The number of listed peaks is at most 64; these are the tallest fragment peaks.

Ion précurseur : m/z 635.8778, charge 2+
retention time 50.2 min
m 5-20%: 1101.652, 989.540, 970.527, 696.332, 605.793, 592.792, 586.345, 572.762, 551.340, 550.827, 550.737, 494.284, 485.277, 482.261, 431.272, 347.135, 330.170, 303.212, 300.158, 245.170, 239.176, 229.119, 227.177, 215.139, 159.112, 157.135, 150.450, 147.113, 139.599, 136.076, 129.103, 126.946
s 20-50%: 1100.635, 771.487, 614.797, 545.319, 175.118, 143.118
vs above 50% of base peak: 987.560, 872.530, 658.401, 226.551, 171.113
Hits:
1) VAIDTILNQKR: very high
Chemical formula: C55H99N17O17
Calculated monoisotopic mass: 1269.7405 Da
Precursor mass error: +0.4 ppm
Share of listed intensity explained: 62%
Bond coverage: 10 of 10
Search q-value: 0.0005
Neutral mass: 1269.741 Da
Order taken from the database: none
Ions assigned: 143.118 (a(2)), 171.113 (b(2)), 175.118 (y(1)), 215.139 (TI internal), 227.177 (IL internal), 229.119 (ID internal), 300.158 (AID internal), 303.212 (y(2)), 431.272 (y(3)), 482.261 (b(5)-H2O), 485.277 (y(8)-H2O(2+)), 494.284 (y(8)(2+)), 545.319 (y(4)), 550.827 (y(9)(2+)), 586.345 (y(10)(2+)), 658.401 (y(5)), 771.487 (y(6)), 872.530 (y(7)), 970.527 (y(8)-NH3), 987.560 (y(8)), 1100.635 (y(9))

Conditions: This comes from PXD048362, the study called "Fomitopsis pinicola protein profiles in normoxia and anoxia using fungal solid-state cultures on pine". Organism: Fomitopsis pinicola. The enzyme used for digestion was trypsin. Mass spectrometer: Orbitrap Exploris 480.